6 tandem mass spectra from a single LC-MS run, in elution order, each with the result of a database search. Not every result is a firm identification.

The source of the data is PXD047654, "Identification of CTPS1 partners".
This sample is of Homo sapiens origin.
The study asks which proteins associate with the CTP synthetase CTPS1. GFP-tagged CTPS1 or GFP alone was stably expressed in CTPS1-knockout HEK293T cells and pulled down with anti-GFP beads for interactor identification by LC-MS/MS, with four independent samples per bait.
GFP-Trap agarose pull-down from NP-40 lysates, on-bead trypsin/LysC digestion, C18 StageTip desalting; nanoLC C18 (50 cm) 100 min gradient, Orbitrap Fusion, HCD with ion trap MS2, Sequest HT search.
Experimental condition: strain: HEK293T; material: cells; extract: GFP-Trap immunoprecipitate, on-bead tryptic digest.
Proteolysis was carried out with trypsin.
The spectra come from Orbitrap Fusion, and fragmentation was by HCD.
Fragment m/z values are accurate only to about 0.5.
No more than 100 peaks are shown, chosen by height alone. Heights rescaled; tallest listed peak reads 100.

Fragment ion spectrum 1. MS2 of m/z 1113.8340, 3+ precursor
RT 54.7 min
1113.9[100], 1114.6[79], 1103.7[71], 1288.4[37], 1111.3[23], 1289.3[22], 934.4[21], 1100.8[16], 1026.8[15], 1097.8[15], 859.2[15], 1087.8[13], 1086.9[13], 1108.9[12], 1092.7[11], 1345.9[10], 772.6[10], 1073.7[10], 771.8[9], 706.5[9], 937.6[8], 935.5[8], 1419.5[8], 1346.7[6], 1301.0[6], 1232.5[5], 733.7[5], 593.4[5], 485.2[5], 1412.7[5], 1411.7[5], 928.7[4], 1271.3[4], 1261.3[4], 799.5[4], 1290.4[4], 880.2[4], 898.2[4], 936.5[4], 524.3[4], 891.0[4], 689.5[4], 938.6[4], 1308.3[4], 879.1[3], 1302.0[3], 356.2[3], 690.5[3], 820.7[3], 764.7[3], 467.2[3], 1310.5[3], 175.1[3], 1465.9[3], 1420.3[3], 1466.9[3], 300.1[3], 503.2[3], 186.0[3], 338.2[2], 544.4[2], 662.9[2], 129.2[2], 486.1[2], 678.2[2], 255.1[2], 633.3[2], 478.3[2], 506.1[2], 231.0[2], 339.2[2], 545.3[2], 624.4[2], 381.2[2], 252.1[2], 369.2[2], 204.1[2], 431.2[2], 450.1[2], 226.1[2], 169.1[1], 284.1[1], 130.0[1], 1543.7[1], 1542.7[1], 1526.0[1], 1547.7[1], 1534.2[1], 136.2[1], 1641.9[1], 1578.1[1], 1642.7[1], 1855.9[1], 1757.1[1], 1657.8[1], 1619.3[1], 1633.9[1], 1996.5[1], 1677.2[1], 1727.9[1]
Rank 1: ANSTEFDPTTSHPVVVDMPEHNPGQMGGTMR, very likely
Matched peaks: 169.1: b2-NH3, 175.1: y1, 186.0: b2, 204.1: y3++, 255.1: b3-H2O, 356.2: b4-H2O, 485.2: b5-H2O, 593.4: y11++, 633.3: b6-NH3, 706.5: y13++, 771.8: y14++, 859.2: y24+++, 879.1: y16++, 928.7: y17++, 934.4: y9, 935.5: y9 isotope, 1026.8: y19++, 1288.4: b12 or y24++, 1345.9: y25++, 1411.7: y13, 1412.7: y13 isotope, 1419.5: y26++, 1542.7: y14, 1543.7: y14 isotope, 1657.8: y15, 1855.9: y17

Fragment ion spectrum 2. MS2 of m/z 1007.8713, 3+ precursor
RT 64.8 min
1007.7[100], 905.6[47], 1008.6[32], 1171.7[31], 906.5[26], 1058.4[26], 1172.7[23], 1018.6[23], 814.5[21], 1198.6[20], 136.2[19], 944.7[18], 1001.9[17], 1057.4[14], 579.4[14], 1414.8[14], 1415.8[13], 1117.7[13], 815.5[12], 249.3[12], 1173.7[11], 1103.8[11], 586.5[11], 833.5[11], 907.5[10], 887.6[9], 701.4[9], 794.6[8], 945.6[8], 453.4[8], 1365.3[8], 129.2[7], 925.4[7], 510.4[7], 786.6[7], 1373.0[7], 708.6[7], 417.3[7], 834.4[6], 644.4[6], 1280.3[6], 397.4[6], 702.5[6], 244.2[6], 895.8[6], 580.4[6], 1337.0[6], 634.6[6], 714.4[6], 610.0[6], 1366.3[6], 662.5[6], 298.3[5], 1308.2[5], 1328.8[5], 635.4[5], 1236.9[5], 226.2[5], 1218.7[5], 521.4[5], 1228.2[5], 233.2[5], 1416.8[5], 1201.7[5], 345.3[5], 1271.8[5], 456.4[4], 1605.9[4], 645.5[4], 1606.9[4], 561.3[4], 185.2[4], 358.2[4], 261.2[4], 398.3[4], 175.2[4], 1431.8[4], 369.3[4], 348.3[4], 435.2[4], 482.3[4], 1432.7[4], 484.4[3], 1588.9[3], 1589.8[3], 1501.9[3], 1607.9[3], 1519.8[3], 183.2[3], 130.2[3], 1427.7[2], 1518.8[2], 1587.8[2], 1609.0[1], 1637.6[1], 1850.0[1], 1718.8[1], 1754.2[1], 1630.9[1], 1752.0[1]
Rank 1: LSTDQRLPPYPYSSPSLVLPTQPHTPK isolated at M+2, near certain
Matched peaks: 129.2: y1-H2O, 136.2: imm Y, 183.2: b2-H2O, 226.2: y2-H2O, 244.2: y2, 345.3: y3, 417.3: b4, 453.4: y8++, 456.4: b8++, 482.3: y4, 561.3: y5-H2O, 579.4: y5, 580.4: y5 isotope, 586.5: b10++, 701.4: b6, 794.6: b14-H2O++, 814.5: b7, 815.5: b7 isotope, 887.6: y8-H2O, 895.8: b16++, 905.6: y8, 906.5: y8 isotope, 925.4: y17++, 1018.6: y9, 1058.4: b19++, 1103.8: y20++, 1117.7: y10, 1171.7: b10, 1172.7: b10 isotope, 1414.8: y13, 1415.8: y13 isotope, 1431.8: b12, 1432.7: b12 isotope, 1501.9: y14, 1518.8: b13, 1519.8: b13 isotope, 1587.8: b14-H2O, 1588.9: y15, 1589.8: y15 isotope, 1605.9: b14, 1606.9: b14 isotope, 1752.0: y16

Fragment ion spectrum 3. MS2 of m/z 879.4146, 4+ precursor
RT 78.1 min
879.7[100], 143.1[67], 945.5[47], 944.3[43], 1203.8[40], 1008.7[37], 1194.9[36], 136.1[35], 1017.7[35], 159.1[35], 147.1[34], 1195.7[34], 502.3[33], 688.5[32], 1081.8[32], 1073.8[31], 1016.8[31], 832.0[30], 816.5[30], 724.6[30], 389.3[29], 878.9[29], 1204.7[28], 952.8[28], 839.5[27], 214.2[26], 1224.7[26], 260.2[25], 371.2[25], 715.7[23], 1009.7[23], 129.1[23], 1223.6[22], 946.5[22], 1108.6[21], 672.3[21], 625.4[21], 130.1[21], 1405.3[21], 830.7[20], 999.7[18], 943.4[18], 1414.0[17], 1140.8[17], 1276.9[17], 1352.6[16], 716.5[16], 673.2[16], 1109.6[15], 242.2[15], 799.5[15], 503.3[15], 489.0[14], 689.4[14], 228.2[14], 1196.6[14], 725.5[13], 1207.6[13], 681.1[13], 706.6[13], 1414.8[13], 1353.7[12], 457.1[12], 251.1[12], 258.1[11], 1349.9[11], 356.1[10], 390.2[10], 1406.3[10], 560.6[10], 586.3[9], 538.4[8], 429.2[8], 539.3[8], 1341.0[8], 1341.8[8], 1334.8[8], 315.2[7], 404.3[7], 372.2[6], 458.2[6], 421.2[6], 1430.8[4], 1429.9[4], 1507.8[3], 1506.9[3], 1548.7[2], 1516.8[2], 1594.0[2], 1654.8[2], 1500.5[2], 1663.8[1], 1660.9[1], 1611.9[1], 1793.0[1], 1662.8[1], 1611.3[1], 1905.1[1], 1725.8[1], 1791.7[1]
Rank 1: Q(deam)LPVAHRPSVFQSPDEDEEEDYEQWLEIK, toss-up; or QLPVAHRPSVFQ(deam)SPDEDEEEDYEQWLEIK, long shot; or QLPVAHRPSVFQSPDEDEEEDYEQWLEIK isolated at M+1, long shot
Matched peaks (first sequence): 129.1: y1-H2O, 136.1: imm Y, 147.1: y1, 159.1: imm W, 242.2: y2-H2O, 260.2: y2, 389.3: y3, 390.2: y3 isotope, 421.2: b4-H2O, 502.3: y4, 503.3: y4 isotope, 688.5: y5, 689.4: y5 isotope, 799.5: y6-NH3, 816.5: y6, 830.7: b15++, 943.4: b24+++, 945.5: y7, 946.5: y7 isotope, 952.8: b17++, 1008.7: b18-H2O++, 1017.7: b18++, 1081.8: b19++, 1108.6: y8, 1109.6: y8 isotope, 1203.8: b21++, 1223.6: y9, 1352.6: y10, 1353.7: y10 isotope, 1405.3: b24-H2O++, 1414.0: b24++, 1430.8: b13-H2O, 1660.9: b15, 1725.8: y13

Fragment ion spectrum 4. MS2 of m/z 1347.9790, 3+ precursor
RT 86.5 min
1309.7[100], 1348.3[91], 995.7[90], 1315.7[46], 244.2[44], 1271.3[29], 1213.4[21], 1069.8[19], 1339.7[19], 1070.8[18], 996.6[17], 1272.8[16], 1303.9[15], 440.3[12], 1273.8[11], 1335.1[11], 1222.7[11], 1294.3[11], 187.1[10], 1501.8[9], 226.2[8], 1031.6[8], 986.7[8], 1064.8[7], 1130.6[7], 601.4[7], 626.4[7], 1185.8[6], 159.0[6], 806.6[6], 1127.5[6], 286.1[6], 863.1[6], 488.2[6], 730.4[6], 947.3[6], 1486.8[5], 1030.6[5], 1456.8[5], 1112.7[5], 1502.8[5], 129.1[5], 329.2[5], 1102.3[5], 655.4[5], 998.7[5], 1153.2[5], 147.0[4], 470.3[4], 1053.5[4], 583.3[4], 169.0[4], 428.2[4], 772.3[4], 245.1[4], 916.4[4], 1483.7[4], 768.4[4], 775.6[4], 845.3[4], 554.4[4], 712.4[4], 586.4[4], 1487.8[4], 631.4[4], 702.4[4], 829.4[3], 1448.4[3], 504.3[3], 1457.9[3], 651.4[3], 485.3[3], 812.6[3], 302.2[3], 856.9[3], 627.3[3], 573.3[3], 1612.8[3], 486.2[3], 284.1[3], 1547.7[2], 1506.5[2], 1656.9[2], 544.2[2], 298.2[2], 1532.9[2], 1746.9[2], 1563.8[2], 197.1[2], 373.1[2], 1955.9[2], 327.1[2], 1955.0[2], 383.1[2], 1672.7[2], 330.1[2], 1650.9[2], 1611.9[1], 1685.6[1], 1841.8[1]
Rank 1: SVVSDLEADDVKGSVPLSSS(ph)PPATHFPDETEITNPVPK, likely; or SVVSDLEADDVKGSVPLS(ph)SSPPATHFPDETEITNPVPK, long shot; or SVVSDLEADDVKGSVPLSS(ph)SPPATHFPDETEITNPVPK, long shot
Matched peaks (first sequence): 147.0: y1, 187.1: b2, 226.2: y2-H2O, 244.2: y2, 286.1: b3, 440.3: y4, 470.3: b5-H2O, 488.2: b5, 554.4: y5, 573.3: a6, 583.3: b6-H2O, 601.4: b6, 655.4: y6, 712.4: b7-H2O, 730.4: b7, 768.4: y7, 812.6: y14++, 863.1: y15++, 916.4: b9, 995.7: y18++, 998.7: y9, 1031.6: b10, 1127.5: y10, 1130.6: b11, 1222.7: y22++, 1271.3: y23++, 1339.7: y12, 1456.8: y27++, 1483.7: b15-H2O, 1486.8: y13, 1487.8: y13 isotope, 1501.8: b15, 1502.8: b15 isotope, 1506.5: y28++, 1563.8: y29++, 1656.9: y31++, 1955.0: b20-H3PO4, 1955.9: b20-H3PO4 isotope

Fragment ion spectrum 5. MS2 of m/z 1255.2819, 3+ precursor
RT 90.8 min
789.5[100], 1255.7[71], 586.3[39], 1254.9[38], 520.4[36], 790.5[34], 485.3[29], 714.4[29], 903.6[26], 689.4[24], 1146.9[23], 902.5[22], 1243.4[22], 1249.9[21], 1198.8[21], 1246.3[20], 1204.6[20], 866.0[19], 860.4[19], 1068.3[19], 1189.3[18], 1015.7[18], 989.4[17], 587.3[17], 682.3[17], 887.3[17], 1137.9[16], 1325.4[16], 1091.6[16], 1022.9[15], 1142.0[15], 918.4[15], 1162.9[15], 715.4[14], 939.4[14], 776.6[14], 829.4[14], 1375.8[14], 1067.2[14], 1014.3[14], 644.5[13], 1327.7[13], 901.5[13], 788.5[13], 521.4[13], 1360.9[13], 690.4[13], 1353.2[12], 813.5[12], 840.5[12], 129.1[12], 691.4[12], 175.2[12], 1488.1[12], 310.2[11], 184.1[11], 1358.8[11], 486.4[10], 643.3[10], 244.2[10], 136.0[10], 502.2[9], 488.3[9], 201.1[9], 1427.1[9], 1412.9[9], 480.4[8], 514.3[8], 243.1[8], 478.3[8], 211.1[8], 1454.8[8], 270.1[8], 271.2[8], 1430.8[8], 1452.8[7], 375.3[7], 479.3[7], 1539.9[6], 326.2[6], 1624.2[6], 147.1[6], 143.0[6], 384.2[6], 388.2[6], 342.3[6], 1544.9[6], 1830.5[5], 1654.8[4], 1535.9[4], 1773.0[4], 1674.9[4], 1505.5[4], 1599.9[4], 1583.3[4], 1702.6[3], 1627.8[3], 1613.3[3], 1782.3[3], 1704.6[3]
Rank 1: KDEELSSALEKMENQSENNDIDEVIIPTAPLYK isolated at M+1, likely
Matched peaks: 129.1: y1-H2O, 136.0: imm Y, 147.1: y1, 244.2: b2, 310.2: y2, 485.3: b4-NH3, 486.4: b4-NH3 isotope, 502.2: b4, 520.4: y4, 521.4: y4 isotope, 789.5: y7, 790.5: y7 isotope, 860.4: b8, 901.5: b16-H2O++, 902.5: y8, 1015.7: y9, 1146.9: b20++, 1325.4: b23++, 1358.8: y12, 1488.1: y26++ or b26++, 1613.3: b29-H2O++

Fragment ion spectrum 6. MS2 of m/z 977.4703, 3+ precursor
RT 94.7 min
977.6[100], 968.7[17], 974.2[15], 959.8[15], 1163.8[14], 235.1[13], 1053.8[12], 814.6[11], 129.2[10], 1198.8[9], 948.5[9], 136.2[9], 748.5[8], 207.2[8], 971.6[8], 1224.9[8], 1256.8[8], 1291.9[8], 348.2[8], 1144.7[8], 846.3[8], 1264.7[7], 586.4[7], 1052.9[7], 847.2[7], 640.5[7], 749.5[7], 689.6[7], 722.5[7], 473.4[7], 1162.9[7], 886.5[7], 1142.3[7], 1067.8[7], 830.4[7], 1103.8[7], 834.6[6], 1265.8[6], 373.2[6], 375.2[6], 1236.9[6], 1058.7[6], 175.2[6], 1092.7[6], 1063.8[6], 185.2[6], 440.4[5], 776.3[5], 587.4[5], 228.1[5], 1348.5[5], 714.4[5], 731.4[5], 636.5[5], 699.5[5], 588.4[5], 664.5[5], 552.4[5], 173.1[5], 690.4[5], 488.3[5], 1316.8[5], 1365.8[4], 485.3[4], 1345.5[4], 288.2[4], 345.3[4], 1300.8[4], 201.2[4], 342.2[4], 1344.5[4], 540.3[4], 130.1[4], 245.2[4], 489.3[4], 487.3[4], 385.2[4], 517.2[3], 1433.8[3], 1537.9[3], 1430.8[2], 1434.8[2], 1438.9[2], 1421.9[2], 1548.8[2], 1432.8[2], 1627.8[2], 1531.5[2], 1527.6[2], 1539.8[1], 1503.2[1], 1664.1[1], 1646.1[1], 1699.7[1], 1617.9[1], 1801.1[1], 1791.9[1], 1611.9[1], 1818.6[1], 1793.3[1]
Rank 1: SFLADAGYGEQELDANSALM(ox)ELDKGLR isolated at M+1, near certain
Matched peaks: 136.2: imm Y, 173.1: y3++, 175.2: y1, 207.2: a2, 235.1: b2, 288.2: y2, 345.3: y3, 348.2: b3, 473.4: y4, 640.5: y17+++, 830.4: y7, 959.8: y17++, 1052.9: y19++, 1198.8: y22++, 1291.9: y24++, 1348.5: y25++, 1421.9: y26++, 1433.8: y13, 1434.8: y13 isotope, 1548.8: y14